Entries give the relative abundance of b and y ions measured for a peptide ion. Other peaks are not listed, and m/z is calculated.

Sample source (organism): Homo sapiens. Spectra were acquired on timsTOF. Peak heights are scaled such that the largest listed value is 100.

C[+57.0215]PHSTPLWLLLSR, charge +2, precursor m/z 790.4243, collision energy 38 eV
	258.091 ... 93 <b2+>
	395.150 ... 32 <b3+>
	482.182 ... 46 <b4+>
	583.229 ... 75 <b5+>
	601.403 ... 100 <y5+>
	793.366 ... 76 <b7+>
	997.619 ... 35 <y8+>
	1092.530 ... 97 <b9+>
	1098.667 ... 25 <y9+>
	1185.699 ... 46 <y10+>

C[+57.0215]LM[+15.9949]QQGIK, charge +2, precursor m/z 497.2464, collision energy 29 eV
	260.197 ... 33 <y2+>
	274.122 ... 34 <b2+>
	317.218 ... 45 <y3+>
	421.157 ... 46 <b3+>
	445.277 ... 88 <y4+>
	549.216 ... 19 <b4+>
	573.336 ... 18 <y5+>
	677.275 ... 26 <b5+>
	720.371 ... 100 <y6+>
	734.296 ... 36 <b6+>
	833.455 ... 49 <y7+>
	847.380 ... 31 <b7+>

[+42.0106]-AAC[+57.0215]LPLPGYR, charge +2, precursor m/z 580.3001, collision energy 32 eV
	338.182 ... 14 <y2+>
	345.123 ... 18 <b3+>
	458.207 ... 18 <b4+>
	492.257 ... 17 <y4+>
	555.260 ... 13 <b5+>
	605.341 ... 12 <y5+>
	668.344 ... 7 <b6+>
	702.393 ... 100 <y6+>
	815.477 ... 25 <y7+>
	975.508 ... 17 <y8+>
	985.481 ... 6 <b9+>
	1046.545 ... 8 <y9+>

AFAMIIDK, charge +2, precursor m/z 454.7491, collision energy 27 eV
	219.113 ... 28 <b2+>
	262.140 ... 21 <y2+>
	290.150 ... 13 <b3+>
	375.224 ... 21 <y3+>
	421.190 ... 6 <b4+>
	488.308 ... 32 <y4+>
	534.274 ... 10 <b5+>
	619.348 ... 16 <y5+>
	690.385 ... 100 <y6+>
	837.454 ... 11 <y7+>

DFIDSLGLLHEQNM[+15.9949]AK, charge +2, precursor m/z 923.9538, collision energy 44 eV
	376.187 ... 22 <b3+>
	479.228 ... 19 <y4+>
	491.214 ... 44 <b4+>
	578.246 ... 71 <b5+>
	607.287 ... 100 <y5+>
	691.330 ... 18 <b6+>
	736.329 ... 20 <y6+>
	748.351 ... 46 <b7+>
	861.435 ... 82 <b8+>
	873.388 ... 40 <y7+>
	974.519 ... 36 <b9+>
	986.472 ... 35 <y8+>
	1099.556 ... 26 <y9+>
	1156.578 ... 20 <y10+>
	1240.621 ... 19 <b11+>
	1269.662 ... 14 <y11+>

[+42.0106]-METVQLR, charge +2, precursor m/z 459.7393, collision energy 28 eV
	288.203 ... 66 <y2+>
	303.101 ... 54 <b2+>
	404.149 ... 24 <b3+>
	416.262 ... 61 <y3+>
	515.330 ... 45 <y4+>
	616.378 ... 100 <y5+>
	745.420 ... 96 <y6+>

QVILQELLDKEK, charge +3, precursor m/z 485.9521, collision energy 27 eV
	228.134 ... 24 <b2+>
	316.684 ... 21 <y5++>
	404.250 ... 45 <y3+>
	454.302 ... 82 <b4+>
	501.777 ... 71 <y8++>
	519.277 ... 50 <y4+>
	558.319 ... 88 <y9++>
	582.361 ... 28 <b5+>
	590.850 ... 100 <b10++>
	614.861 ... 58 <y10++>
	632.361 ... 72 <y5+>
	655.372 ... 51 <b11++>
	664.395 ... 51 <y11++>
	711.404 ... 38 <b6+>
	745.445 ... 45 <y6+>
	874.488 ... 72 <y7+>
	1002.547 ... 50 <y8+>
	1115.631 ... 19 <y9+>

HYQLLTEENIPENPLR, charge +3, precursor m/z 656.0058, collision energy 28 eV
	363.201 ... 21 <y6++>
	385.256 ... 23 <y3+>
	419.743 ... 17 <y7++>
	429.188 ... 23 <b3+>
	499.299 ... 26 <y4+>
	507.748 ... 35 <b8++>
	542.272 ... 24 <b4+>
	564.770 ... 21 <b9++>
	621.312 ... 22 <b10++>
	628.341 ... 29 <y5+>
	655.356 ... 21 <b5+>
	656.331 ... 31 <y11++>
	725.394 ... 100 <y6+>
	756.404 ... 19 <b6+>
	838.478 ... 7 <y7+>
	885.446 ... 18 <b7+>
	952.521 ... 7 <y8+>
	1014.489 ... 10 <b8+>
	1081.564 ... 8 <y9+>
	1128.532 ... 41 <b9+>
	1241.616 ... 7 <b10+>
	1311.654 ... 9 <y11+>